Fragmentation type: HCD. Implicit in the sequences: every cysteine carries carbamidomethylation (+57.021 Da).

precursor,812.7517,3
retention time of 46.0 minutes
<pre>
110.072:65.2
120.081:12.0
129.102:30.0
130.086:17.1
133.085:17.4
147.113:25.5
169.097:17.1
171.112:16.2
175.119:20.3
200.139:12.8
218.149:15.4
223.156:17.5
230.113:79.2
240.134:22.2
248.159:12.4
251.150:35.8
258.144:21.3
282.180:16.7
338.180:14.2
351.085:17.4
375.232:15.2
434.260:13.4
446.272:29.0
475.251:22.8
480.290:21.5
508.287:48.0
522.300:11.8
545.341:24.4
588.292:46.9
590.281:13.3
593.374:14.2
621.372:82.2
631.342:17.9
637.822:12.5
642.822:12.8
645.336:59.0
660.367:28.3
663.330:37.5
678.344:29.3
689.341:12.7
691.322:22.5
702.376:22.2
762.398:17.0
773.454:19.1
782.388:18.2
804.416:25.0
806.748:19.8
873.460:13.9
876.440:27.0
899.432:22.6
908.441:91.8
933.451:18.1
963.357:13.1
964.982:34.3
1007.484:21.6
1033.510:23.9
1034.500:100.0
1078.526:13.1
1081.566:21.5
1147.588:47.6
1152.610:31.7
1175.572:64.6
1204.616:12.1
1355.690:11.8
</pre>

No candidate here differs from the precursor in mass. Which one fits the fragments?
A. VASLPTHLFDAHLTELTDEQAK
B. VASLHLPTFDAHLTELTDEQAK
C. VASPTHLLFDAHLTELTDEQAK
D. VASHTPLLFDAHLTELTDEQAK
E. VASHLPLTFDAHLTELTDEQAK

It's B: VASLHLPTFDAHLTELTDEQAK.

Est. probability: 99%
Peak annotations: imm. H (110.072) | imm. F (120.081) | y1-H2O (129.102) | y1-NH3 (130.086) | y1 (147.113) | b2 (171.112) | y2-H2O (200.139) | y2 (218.149) | internal-LH-CO (223.156) | b3-H2O (240.134) | internal-LH (251.150) | b3 (258.144) | internal-SLH (338.180) | y4 (475.251) | a5 (480.290) | b5 (508.287) | y5 (590.281) | a6 (593.374) | b6 (621.372) | y11++ (642.822) | b12++ (645.336) | y12++ (678.344) | y6 (691.322) | y7 (804.416) | precursor-H2O+++ (806.748) | b16++ (873.460) | y16-H2O++ (899.432) | y16++ (908.441) | y8 (933.451) | y17++ (964.982) | y18++ (1033.510) | y9 (1034.500) | b10 (1081.566) | y10 (1147.588) | b11 (1152.610) | y12 (1355.690)